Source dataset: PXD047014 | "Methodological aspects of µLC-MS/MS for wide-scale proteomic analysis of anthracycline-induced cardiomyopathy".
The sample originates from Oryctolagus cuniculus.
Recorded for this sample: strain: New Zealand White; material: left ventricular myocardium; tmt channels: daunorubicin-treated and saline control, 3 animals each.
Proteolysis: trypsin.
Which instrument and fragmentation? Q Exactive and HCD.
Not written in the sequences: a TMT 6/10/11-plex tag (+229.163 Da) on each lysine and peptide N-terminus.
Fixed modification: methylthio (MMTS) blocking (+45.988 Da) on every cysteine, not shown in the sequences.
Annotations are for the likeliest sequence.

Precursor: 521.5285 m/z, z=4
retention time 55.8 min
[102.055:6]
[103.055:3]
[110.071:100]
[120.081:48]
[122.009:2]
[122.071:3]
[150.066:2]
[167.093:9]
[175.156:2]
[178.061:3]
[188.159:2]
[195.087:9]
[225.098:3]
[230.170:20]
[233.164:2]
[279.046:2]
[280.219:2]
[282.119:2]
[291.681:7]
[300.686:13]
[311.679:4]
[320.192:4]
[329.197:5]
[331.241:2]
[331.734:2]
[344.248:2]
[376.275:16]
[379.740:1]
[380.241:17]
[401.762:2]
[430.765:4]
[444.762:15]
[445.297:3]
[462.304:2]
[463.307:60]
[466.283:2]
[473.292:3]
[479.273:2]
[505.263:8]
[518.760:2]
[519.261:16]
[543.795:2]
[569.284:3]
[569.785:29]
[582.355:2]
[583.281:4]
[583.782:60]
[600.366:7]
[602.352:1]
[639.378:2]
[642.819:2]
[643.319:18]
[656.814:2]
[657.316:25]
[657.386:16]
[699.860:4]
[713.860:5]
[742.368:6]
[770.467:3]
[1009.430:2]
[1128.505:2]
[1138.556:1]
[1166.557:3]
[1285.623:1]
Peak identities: 110.071: immonium H, 583.782: b6^2+, 463.307: y2, 120.081: immonium F, 657.316: b7^2+, 230.170: intact tag, 380.241: b3^2+, 376.275: y1, 519.261: b5^2+, 657.386: y4, 444.762: b4^2+, 300.686: y3^2+, 195.087: int. GH, 167.093: int. GH-CO, 291.681: y3-H2O^2+, 600.366: y3, 102.055: immonium E, 742.368: b9^2+, 329.197: y4^2+, 713.860: b8^2+, 320.192: y4-H2O^2+, 225.098: int. HS, 1166.557: b6, 445.297: y2-H2O, 770.467: y5, 639.378: y4-H2O, 279.046: int. EC, 582.355: y3-H2O, 282.119: int. GHS, 1138.556: a6
Interpretation: KGDECEFLGHSK (0.99)
Monoisotopic mass: 2082.0847 Da
Intensity explained: 79%
Cleavages seen: 9 of 11
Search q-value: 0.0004
From protein: Elongation factor Tu, mitochondrial (TUFM, A0A5F9CQB4)
Protein positions: 287-298
Species: Oryctolagus cuniculus
Order not shown by the fragments: K1-D3